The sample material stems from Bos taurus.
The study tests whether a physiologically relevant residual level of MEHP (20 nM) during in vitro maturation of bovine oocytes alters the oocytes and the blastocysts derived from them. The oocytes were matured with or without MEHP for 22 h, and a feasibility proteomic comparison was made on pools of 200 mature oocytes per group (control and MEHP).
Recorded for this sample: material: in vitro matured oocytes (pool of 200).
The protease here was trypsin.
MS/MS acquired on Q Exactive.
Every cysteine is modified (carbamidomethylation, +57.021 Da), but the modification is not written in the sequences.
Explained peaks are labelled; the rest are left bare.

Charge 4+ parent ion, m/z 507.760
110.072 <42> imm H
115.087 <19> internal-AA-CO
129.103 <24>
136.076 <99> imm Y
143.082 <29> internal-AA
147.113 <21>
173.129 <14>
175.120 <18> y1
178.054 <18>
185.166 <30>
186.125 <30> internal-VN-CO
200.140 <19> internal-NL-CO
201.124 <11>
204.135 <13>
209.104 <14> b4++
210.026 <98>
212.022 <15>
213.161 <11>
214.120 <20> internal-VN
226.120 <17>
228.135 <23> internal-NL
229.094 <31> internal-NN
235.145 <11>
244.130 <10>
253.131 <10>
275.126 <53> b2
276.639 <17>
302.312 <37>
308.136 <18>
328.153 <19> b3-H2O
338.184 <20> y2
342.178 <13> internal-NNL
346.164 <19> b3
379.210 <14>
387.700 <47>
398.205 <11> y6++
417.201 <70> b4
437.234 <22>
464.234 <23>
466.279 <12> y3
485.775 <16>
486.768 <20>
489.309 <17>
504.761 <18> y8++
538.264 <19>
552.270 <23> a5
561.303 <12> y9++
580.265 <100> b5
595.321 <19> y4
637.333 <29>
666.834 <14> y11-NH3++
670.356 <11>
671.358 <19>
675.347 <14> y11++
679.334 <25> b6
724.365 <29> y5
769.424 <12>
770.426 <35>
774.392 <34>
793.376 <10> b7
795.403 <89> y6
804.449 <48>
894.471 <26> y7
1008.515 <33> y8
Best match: HHAAYVNNLNVAEEKYR, probability 0.99
Molecular formula: C89H134N28O27
Matched intensity: 57%
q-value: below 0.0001
Protein match: Superoxide dismutase [Mn], mitochondrial (SOD2, P41976)
Residues: 54-70
Taxon: Bos taurus
Order taken from the database: none